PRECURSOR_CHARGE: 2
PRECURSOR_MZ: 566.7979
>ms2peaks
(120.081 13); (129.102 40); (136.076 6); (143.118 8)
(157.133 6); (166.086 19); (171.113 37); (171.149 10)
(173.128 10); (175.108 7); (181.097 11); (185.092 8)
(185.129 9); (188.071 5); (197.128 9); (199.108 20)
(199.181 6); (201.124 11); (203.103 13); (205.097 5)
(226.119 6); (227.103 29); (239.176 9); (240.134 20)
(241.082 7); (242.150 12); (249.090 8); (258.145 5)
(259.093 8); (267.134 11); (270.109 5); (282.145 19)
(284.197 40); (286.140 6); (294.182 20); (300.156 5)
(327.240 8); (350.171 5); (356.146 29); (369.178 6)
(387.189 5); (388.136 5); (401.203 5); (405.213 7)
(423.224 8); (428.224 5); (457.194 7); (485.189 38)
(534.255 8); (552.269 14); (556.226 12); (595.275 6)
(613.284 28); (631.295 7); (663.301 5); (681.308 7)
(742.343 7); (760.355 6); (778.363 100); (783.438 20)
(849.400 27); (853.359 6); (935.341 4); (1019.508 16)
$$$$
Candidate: LGLAPEEEKF
Confidence in the match: secure
Modifications: none
Elemental formula: C52H81N11O17
Bond coverage: 9 of 9
Protein match: Mitochondrial carrier (mtch-1, H2KYJ5)
Location: 11-20
Organism: Caenorhabditis elegans
Neutral mass: 1131.581 Da
Interpreted peaks:
m/z 120.08: F immonium
m/z 143.12: a_2
m/z 166.09: y_1
m/z 171.11: b_2
m/z 242.15: internal-GLA
m/z 284.20: b_3
m/z 294.18: y_2
m/z 356.15: internal-PEE
m/z 369.18: internal-EEK-H2O
m/z 387.19: internal-EEK
m/z 388.14: internal-EEE
m/z 405.21: y_3-H2O
m/z 423.22: y_3
m/z 485.19: internal-PEEE
m/z 534.26: y_4-H2O
m/z 552.27: y_4
m/z 613.28: internal-PEEEK
m/z 663.30: y_5-H2O
m/z 681.31: y_5
m/z 760.36: y_6-H2O
m/z 778.36: y_6
m/z 849.40: y_7
m/z 1019.51: y_9

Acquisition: This one is from Caenorhabditis elegans. Conditions of this sample: strain: syp-4::ha(ie29); gfp::cosa-1(meIs8); genotype: HA-tagged SYP-4, GFP-tagged COSA-1; material: meiotic nuclei from germline; time: young adult (48 hours after L1); medium: peptone-enriched nematode growth medium with E. coli OP50; treatment: bait: anti-HA antibody (SYP-4::HA); extract: anti-HA immunoprecipitation, in-gel digestion. Cleavage enzyme: chymotrypsin.